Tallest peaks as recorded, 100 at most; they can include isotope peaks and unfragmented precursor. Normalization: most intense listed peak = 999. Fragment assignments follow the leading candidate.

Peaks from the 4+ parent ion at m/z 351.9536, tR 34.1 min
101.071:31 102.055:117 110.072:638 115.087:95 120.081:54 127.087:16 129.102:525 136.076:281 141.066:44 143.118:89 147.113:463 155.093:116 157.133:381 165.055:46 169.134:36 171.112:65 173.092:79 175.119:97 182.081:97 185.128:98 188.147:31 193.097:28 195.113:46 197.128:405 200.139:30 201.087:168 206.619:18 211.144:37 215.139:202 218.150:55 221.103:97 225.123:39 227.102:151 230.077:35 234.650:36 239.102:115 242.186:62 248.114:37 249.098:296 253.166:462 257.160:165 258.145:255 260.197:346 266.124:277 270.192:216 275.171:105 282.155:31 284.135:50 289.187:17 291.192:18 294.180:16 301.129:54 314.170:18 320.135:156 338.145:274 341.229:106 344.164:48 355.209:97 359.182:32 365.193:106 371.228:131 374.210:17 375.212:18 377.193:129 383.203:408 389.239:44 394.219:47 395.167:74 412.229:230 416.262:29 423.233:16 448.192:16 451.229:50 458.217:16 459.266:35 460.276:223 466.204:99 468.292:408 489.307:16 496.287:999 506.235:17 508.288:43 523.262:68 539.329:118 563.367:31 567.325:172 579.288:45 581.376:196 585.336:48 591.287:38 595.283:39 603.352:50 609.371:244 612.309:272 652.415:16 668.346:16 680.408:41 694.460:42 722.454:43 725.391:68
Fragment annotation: 101.07 Q immonium, 102.06 E immonium, 110.07 H immonium, 129.10 y1-H2O, 147.11 y1, 157.13 a2, 185.13 b2, 206.62 y3++, 257.16 y2-H2O, 258.15 y2-NH3, 275.17 y2, 314.17 internal LAE, 320.14 internal AEH-H2O, 338.15 internal AEH, 341.23 b3, 365.19 internal RPE-H2O, 383.20 internal RPE, 394.22 y3-H2O, 395.17 internal EHQ, 412.23 y3, 451.23 internal LAEH, 466.20 internal AEHQ, 496.29 internal LRPE, 523.26 y4-H2O, 539.33 a5, 567.33 b5, 595.28 y5-NH3, 612.31 y5, 652.42 a6, 680.41 b6, 725.39 y6
Rank 1: ALRPEILAEHQK
Confidence in the match: very strong, 99%
Modified residues: none; Chemical formula: C62H105N19O18; Calculated monoisotopic mass: 1403.7885 Da; Share of listed intensity explained: 48%; Backbone bonds with an ion: 8 of 11; Protein's organism: Saccharomyces cerevisiae; Neutral mass: 1403.785 Da

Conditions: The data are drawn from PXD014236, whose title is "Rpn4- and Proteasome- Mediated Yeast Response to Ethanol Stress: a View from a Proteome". The material is from Saccharomyces cerevisiae. Baker's yeast strains (wild type, RPN4 deletion, and reduced-proteasome PRE1 promoter mutant) were exposed briefly to ethanol. The proteomes were compared to see how the ubiquitin-proteasome system and Rpn4 shape the ethanol stress response. The sample: medium: YPD. Digestion protease: trypsin. Acquired on Q Exactive HF.